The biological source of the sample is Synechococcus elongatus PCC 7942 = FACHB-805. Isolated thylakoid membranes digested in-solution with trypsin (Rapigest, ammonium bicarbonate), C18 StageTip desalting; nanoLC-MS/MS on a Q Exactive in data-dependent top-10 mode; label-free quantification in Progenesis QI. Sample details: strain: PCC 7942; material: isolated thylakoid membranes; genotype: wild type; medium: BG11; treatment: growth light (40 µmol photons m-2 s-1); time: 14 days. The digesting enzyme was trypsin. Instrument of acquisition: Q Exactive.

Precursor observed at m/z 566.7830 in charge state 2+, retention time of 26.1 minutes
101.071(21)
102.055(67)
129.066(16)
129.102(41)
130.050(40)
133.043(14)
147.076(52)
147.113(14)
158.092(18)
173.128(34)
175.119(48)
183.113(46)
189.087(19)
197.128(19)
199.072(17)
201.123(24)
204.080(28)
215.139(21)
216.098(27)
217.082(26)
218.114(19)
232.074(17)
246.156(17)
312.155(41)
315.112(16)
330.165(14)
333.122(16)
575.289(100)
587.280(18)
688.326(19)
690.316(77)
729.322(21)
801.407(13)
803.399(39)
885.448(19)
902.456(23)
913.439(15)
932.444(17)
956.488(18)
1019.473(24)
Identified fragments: 175.12 = y1 +R; 575.29 = y6; 690.32 = y7 +D; 803.40 = y8 +L; 932.44 = y9 +E; 1019.47 = y10 +S; 201.12 = b2 +LS; 330.17 = b3 +E; 158.09 = y1-NH3; 183.11 = b2-H2O; 312.16 = b3-H2O; 173.13 = a2; 129.07 = internal GA; 189.09 = internal SE-CO; 199.07 = internal SE-H2O; 216.10 = internal QS; 217.08 = internal SE; 101.07 = imm. Q; 102.06 = imm. E
Peptide call: LSELDGGAQSR (very strong, 99%)
Molecular formula: C45H77N15O19
Theoretical neutral mass: 1131.5520 Da
Mass error: -0.5 ppm
Intensity explained: 59%
Bond coverage: 6 of 10
Protein: Diaminopimelate epimerase (dapF, Q31LW2)
Peptide ends: one end was not made by the enzyme